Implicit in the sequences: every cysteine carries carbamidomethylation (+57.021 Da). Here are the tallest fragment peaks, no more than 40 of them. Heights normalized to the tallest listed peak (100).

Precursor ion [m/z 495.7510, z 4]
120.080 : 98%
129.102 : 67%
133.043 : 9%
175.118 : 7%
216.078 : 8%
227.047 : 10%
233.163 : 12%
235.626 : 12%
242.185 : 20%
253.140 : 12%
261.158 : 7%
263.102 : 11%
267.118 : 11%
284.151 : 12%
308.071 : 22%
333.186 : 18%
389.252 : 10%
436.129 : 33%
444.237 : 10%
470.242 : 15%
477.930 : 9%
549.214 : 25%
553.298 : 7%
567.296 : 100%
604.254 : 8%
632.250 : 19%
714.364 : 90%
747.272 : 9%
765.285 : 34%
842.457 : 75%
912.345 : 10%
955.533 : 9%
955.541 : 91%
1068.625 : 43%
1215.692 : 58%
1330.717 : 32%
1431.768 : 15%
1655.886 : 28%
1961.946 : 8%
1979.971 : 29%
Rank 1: CM(+15.99)QLTDFILKFPHSAR [near certain, 99%]
Theoretical neutral mass: 1978.9757 Da | Matched intensity: 86% | Bonds covered: 13 of 15 | Precursor neutral mass: 1978.975 Da | Stretches of unproven order: C1-M2, S14-A15
Matched peaks: 567.296 -> y5; 120.080 -> F immonium; 955.541 -> y8; 714.364 -> y6; 842.457 -> y7; 1215.692 -> y10; 1068.625 -> y9; 765.285 -> b6; 436.129 -> b3; 1330.717 -> y11; 1979.971 -> parent; 1655.886 -> y14-NH3; 549.214 -> b4; 308.071 -> b2; 242.185 -> int(LK); 632.250 -> b5-H2O; 333.186 -> y3; 470.242 -> y4; 1431.768 -> y12; 284.151 -> y5++; 235.626 -> y4++; 233.163 -> int(FI-CO); 263.102 -> int(DF); 389.252 -> int(LKF); 912.345 -> b7; 133.043 -> a1; 477.930 -> y12+++; 747.272 -> b6-H2O; 261.158 -> int(FI); 175.118 -> y1

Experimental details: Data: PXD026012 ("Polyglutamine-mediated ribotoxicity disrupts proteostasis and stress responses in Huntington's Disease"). The study covers Homo sapiens and Mus musculus. Sample details: method: HCD, Orbitrap MS/MS peak list (MaxQuant). Proteins were digested with trypsin. Fragment peaks have been charge-reduced to 1+ wherever their charge could be determined.